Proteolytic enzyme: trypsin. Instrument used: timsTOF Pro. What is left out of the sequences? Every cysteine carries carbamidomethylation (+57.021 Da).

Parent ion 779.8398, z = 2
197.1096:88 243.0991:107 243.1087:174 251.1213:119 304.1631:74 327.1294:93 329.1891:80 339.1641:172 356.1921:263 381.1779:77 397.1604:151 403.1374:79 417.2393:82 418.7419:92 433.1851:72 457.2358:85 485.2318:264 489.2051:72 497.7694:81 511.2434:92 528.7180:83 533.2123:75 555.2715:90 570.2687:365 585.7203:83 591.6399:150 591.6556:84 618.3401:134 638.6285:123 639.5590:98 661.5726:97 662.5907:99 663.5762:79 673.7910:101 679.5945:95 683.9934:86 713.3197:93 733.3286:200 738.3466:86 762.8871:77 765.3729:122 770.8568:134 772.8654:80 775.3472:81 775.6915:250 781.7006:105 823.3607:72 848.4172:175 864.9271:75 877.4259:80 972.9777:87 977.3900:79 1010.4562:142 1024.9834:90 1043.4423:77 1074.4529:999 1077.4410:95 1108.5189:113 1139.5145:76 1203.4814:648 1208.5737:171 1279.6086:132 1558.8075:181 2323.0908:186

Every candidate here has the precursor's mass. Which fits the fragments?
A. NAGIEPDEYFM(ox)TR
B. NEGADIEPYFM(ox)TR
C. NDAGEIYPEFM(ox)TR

Option: A; peptide: NAGIEPDEYFM(ox)TR. b and y ion matches: 9 for A, 2 for B and 1 for C.

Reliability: high
Fragment annotation: y4 = 570.2687, y5 = 733.3286, y7 = 977.3900, y7^2 = 489.2051, y8 = 1074.4529, y9 = 1203.4814, b3 = 243.1087, b4 = 356.1921, b5 = 485.2318, y8-CH4SO = 1010.4562, y8-H2O^2 = 528.7180, b4-NH3 = 339.1641, a5 = 457.2358